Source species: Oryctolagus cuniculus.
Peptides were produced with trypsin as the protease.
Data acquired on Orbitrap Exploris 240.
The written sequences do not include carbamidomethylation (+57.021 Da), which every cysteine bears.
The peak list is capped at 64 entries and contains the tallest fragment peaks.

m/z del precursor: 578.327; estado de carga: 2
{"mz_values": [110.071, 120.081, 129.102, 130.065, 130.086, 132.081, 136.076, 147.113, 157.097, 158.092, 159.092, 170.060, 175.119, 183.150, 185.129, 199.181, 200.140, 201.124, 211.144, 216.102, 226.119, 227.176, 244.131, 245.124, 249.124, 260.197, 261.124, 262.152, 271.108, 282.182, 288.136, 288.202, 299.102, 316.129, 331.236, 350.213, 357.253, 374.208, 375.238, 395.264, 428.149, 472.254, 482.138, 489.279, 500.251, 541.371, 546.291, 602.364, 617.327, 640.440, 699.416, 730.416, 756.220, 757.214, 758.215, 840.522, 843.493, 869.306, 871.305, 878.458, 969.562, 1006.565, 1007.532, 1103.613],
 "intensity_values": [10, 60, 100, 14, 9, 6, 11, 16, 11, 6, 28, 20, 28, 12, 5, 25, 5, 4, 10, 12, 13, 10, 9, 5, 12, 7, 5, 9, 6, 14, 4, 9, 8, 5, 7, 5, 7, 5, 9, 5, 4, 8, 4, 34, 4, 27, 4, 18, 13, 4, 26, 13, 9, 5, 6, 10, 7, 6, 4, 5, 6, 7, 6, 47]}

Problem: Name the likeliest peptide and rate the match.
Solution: WEEAVPLALK
Probability: 0.99

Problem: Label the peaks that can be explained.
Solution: 147.113 is y1; 260.197 is y2; 331.236 is y3; 541.371 is y5; 640.440 is y6; 840.522 is y8; 969.562 is y9; 316.129 is b2; 129.102 is y1-H2O; 130.086 is y1-NH3; 288.136 is a2; 159.092 is imm(W)
Probably co-isolated: ILASDKPYILAEELR [z=3] - 175.119 is y1; 227.176 is b2; 288.202 is y2; 546.291 is y4; 617.327 is y5; 843.493 is y7; 1103.613 is y9